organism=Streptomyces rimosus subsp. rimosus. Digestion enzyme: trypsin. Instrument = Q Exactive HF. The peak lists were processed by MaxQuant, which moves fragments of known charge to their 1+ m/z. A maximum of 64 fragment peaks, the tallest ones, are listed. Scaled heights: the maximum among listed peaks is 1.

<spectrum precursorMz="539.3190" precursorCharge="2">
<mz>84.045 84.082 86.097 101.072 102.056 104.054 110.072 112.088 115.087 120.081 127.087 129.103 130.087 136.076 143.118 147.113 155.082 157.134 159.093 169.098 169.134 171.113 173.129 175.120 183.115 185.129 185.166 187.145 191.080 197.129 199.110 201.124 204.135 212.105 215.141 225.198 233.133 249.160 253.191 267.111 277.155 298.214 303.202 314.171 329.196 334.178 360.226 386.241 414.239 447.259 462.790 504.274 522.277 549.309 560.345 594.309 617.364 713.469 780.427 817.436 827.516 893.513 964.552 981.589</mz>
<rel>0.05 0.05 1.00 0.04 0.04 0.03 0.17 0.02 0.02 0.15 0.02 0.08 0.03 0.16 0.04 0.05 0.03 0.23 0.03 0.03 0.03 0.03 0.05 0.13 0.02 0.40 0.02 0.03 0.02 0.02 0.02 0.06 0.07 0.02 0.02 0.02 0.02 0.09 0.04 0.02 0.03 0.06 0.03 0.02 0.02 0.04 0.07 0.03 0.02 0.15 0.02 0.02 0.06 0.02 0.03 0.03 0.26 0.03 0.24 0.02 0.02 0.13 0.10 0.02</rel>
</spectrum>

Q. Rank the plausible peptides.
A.
* IALYGISGVGK (confident, 99%)

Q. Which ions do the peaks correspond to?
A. imm(K-NH3) at 84.08, imm(L/I) at 86.10, y1-H2O at 129.10, y1-NH3 at 130.09, imm(Y) at 136.08, int GI-CO at 143.12, y1 at 147.11, a2 at 157.13, int GI at 171.11, int IS-CO at 173.13, int IS-H2O at 183.12, b2 at 185.13, int IS at 201.12, y2 at 204.14, int LY-CO at 249.16, int LY at 277.16, b3 at 298.21, y3 at 303.20, int LYG at 334.18, y4 at 360.23, y5 at 447.26, y6 at 560.35, y7 at 617.36, y8 at 780.43, y9 at 893.51, y10 at 964.55